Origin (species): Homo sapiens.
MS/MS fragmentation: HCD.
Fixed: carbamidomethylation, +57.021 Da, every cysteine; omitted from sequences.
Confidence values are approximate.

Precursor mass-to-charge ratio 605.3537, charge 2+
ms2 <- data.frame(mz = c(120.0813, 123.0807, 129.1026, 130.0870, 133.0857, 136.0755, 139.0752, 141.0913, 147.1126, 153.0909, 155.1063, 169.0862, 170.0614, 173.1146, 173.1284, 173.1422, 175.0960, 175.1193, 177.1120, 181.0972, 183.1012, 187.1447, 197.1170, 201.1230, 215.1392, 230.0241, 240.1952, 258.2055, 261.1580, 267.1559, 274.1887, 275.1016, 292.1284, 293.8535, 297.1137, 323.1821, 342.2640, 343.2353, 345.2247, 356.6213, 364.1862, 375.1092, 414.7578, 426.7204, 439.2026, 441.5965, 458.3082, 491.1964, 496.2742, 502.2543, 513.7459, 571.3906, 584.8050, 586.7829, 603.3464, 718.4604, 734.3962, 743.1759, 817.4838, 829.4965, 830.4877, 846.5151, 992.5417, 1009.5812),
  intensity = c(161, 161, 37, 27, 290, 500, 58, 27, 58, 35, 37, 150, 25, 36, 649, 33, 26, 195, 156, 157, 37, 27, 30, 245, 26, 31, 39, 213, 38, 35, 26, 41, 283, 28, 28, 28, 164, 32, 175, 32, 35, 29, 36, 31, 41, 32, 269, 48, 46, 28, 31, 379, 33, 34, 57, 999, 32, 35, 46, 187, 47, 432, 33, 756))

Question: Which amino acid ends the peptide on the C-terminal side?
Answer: Arginine [R].

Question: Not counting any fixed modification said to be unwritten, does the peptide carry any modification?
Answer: No, none to report.

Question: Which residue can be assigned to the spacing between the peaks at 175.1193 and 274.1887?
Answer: They sit 99.0694 apart, and that matches valine (V) (residue mass 99.0684).

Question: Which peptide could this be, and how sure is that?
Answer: SIYQFLIAVR
Reliability: secure
Next best: -

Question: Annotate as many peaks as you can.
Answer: 120.08 = Imm-F; 136.08 = Imm-Y; 173.13 = a2; 175.12 = y1; 201.12 = b2; 261.16 = internal-FL; 274.19 = y2; 292.13 = internal-YQ; 345.22 = y3; 364.19 = b3; 458.31 = y4; 571.39 = y5; 718.46 = y6; 829.50 = y7-NH3; 846.52 = y7; 1009.58 = y8

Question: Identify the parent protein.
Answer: Flap endonuclease 1 (FEN1, P39748), residues 38 to 47.

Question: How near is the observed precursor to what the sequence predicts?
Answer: Expected m/z 605.3531; deviation +0.9 ppm.

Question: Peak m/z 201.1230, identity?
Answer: m/z 201.1230 is identified as b2, representing the first 2 residues (SI), charge 1+.

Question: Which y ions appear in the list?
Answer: y1, y2, y3, y4, y5, y6, y7 and y8.